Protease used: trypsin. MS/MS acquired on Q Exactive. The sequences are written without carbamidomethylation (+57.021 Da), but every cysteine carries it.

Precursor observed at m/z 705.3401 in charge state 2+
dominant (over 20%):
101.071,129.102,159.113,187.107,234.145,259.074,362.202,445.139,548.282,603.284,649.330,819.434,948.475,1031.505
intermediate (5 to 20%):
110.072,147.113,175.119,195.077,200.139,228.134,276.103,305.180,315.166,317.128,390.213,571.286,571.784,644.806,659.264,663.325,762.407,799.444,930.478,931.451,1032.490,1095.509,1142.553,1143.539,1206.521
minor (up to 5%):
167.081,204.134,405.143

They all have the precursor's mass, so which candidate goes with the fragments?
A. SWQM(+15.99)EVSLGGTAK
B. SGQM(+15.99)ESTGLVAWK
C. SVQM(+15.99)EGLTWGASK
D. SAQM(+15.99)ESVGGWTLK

SVQM(+15.99)EGLTWGASK (C).

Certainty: 0.99
Matched peaks:
- imm Q, 101.071
- y1-H2O, 129.102
- y1, 147.113
- a2, 159.113
- b2, 187.107
- int VQ-CO, 200.139
- int VQ, 228.134
- y2, 234.145
- int QM(+15.99), 276.103
- y3, 305.180
- b3, 315.166
- y4, 362.202
- int QM(+15.99)E, 405.143
- y5, 548.282
- y11-H2O^2+, 603.284
- y6, 649.330
- y7, 762.407
- y8, 819.434
- y9-NH3, 931.451
- y9, 948.475
- y10, 1095.509